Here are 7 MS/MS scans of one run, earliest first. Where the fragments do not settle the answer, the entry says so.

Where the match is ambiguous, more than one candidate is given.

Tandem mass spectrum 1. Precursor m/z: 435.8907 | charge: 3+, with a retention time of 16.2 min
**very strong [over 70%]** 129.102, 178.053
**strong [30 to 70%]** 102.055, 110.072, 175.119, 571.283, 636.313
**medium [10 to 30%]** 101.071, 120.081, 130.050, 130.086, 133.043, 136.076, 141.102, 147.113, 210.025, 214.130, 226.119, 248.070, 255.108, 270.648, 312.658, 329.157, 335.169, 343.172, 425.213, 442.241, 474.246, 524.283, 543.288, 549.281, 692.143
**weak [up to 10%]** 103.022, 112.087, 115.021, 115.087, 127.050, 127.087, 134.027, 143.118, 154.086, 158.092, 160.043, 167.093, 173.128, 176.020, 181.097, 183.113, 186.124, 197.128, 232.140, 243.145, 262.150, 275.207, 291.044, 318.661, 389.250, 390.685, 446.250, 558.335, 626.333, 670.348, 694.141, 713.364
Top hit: (cam)-DRIEVSC(cam)NKK
Posterior probability: 60%
Runners-up: D(cam)RIEVSC(cam)NKK, 10%
Localization is not certain.
Fragment ions (top candidate): 102.055 imm(E); 112.087 imm(R-NH3); 129.102 y1-H2O; 130.086 y1-NH3; 133.043 imm(C(cam)); 147.113 y1; 275.207 y2; 318.661 y5++; 329.157 b2; 389.250 y3; 425.213 b3-NH3; 442.241 b3; 543.288 a4; 549.281 y4; 571.283 b4; 636.313 y5; 670.348 b5

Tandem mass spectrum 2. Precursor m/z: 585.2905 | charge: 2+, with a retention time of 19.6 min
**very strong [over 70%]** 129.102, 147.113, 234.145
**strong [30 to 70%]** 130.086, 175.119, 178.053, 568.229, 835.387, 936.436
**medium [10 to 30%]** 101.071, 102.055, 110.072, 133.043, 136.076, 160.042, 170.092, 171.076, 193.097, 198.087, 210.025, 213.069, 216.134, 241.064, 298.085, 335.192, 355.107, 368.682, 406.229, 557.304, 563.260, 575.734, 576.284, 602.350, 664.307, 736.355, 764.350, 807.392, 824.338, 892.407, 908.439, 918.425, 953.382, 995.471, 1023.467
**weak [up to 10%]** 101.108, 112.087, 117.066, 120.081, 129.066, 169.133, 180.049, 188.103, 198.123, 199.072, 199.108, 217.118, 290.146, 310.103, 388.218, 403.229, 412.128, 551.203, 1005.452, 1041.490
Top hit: C(pyrocam)PGGGRPVATSK
Posterior probability: 75%
Runners-up: none in contention
Fragment ions: 101.108 imm(K); 112.087 imm(R-NH3); 129.102 y1-H2O; 130.086 y1-NH3; 147.113 y1; 213.069 a2; 216.134 y2-H2O; 217.118 y2-NH3; 234.145 y2; 241.064 b2; 298.085 b3; 335.192 y3; 355.107 b4; 388.218 y4-H2O; 406.229 y4; 412.128 b5; 551.203 b6-NH3; 568.229 b6; 576.284 precursor-H2O++; 602.350 y6; 736.355 a8; 764.350 b8; 807.392 a9; 835.387 b9; 908.439 a10; 918.425 b10-H2O; 936.436 b10; 995.471 a11; 1005.452 b11-H2O; 1023.467 b11

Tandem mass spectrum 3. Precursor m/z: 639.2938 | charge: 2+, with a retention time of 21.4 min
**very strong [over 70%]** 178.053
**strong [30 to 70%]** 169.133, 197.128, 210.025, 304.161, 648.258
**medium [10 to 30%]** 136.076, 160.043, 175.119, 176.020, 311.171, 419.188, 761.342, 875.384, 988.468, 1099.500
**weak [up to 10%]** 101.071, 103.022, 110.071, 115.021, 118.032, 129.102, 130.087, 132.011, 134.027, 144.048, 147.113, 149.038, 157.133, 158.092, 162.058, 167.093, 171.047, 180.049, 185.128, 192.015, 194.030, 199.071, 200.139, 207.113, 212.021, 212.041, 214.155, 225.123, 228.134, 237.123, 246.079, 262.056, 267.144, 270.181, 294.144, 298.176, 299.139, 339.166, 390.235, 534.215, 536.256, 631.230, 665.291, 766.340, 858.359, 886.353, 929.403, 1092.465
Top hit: IAYYTC(cam)DKDK selected as M+1
Posterior probability: 80%
Runners-up: none in contention
Fragment ions: 129.102 y1-H2O; 130.087 y1-NH3; 136.076 imm(Y); 147.113 y1; 157.133 a2; 185.128 b2; 390.235 y3; 665.291 y5; 766.340 y6; 929.403 y7; 1092.465 y8

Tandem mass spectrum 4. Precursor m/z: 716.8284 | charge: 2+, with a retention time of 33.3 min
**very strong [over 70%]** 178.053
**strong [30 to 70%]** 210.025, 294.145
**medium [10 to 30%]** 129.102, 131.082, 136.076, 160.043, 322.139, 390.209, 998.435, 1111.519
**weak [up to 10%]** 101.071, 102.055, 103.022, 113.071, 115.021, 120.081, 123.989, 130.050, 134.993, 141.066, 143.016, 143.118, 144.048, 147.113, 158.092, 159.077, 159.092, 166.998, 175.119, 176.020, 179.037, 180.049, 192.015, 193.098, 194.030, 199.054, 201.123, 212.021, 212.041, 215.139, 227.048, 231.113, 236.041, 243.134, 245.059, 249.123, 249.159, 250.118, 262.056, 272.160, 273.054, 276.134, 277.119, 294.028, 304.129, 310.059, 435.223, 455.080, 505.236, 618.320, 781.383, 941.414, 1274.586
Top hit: (cam)-TYIGC(cam)YIDSGAR
Posterior probability: 85%
Runners-up: none in contention
Precursor mass error: -2.1 ppm
Fragment ions: 131.082 a1; 136.076 imm(Y); 158.092 y1-NH3; 159.077 b1; 175.119 y1; 294.145 a2; 304.129 b2-H2O; 322.139 b2; 390.209 y4; 435.223 b3; 505.236 y5; 618.320 y6; 781.383 y7; 941.414 y8; 998.435 y9; 1111.519 y10; 1274.586 y11

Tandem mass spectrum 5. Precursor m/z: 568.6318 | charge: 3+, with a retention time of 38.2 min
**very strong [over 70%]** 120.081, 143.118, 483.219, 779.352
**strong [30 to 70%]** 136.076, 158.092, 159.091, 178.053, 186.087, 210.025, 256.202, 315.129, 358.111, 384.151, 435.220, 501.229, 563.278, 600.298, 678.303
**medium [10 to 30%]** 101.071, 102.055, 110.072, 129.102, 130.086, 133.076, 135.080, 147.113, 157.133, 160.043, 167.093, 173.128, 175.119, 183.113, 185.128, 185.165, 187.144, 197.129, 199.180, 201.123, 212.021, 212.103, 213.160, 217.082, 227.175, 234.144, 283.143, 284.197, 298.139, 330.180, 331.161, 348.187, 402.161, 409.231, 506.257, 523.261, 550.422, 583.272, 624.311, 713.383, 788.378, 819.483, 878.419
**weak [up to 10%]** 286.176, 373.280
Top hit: (cam)-GAESVVILVTDGASNSK
Posterior probability: 75%
Runners-up: none in contention
Fragment ions: 102.055 imm(E); 129.102 y1-H2O; 130.086 y1-NH3; 147.113 y1; 158.092 a2; 173.128 VT-CO internal; 183.113 VT-H2O internal; 185.165 VI-CO internal; 186.087 b2; 199.180 IL-CO internal; 201.123 VT internal; 213.160 VI internal; 217.082 ES internal; 227.175 IL internal; 234.144 y2; 286.176 SVV internal; 315.129 b3; 330.180 y3-H2O; 331.161 y3-NH3; 348.187 y3; 384.151 b4-H2O; 402.161 b4; 435.220 y4; 483.219 b5-H2O; 501.229 b5; 506.257 y5; 563.278 y6; 600.298 b6; 678.303 y7; 713.383 b7; 779.352 y8; 878.419 y9

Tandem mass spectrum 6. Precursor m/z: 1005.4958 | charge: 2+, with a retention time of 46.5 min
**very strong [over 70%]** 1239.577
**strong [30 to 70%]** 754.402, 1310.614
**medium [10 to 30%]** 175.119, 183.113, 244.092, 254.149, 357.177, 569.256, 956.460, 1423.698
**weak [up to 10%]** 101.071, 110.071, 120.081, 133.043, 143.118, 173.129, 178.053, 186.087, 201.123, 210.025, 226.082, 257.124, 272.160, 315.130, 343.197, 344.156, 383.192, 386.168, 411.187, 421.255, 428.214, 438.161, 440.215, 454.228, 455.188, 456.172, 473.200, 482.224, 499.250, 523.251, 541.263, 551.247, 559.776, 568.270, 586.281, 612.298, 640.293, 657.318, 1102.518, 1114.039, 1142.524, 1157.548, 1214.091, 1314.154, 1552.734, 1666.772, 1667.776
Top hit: LSAANELAPADSDWFFVR selected as M+1
Posterior probability: 99%
Runners-up: none in contention
Fragment ions: 120.081 imm(F); 173.129 a2; 175.119 y1; 183.113 b2-H2O; 186.087 AN internal; 201.123 b2; 226.082 NE-H2O internal; 244.092 NE internal; 254.149 b3-H2O; 257.124 AAN internal; 272.160 b3; 315.130 ANE internal; 343.197 b4; 344.156 SAAN internal; 357.177 NEL internal; 386.168 AANE internal; 421.255 y3; 428.214 ANEL internal; 440.215 b5-NH3; 568.270 b6-H2O; 569.256 b6-NH3; 586.281 b6; 754.402 y5; 956.460 y7; 1142.524 y9; 1239.577 y10; 1310.614 y11; 1423.698 y12; 1552.734 y13; 1666.772 y14; 1667.776 y14 iso1

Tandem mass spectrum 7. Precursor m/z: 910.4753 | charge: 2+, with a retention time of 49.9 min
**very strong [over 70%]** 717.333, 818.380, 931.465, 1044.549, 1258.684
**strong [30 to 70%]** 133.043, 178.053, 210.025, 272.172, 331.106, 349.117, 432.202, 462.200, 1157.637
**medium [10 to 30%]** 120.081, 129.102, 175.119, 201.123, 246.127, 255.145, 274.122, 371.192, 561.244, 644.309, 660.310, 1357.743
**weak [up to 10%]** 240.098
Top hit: STC(cam)LVTLLLTGVEC(cam)PR selected as M+1
Posterior probability: 99%
Runners-up: none in contention
Fragment ions: 133.043 imm(C(cam)); 175.119 y1; 201.123 VT internal; 246.127 C(cam)L-CO internal; 255.145 y2-NH3; 272.172 y2; 274.122 C(cam)L internal; 331.106 b3-H2O; 349.117 b3; 432.202 y3; 462.200 b4; 561.244 y4; 644.309 b6-H2O; 660.310 y5; 717.333 y6; 818.380 y7; 931.465 y8; 1044.549 y9; 1157.637 y10; 1357.743 y12

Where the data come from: Sample: Macrostomum lignano. The sample: strain: DV1; material: adhesive footprints. The digest was prepared with trypsin. Mass spectrometer: Q Exactive. Fragmentation method: HCD.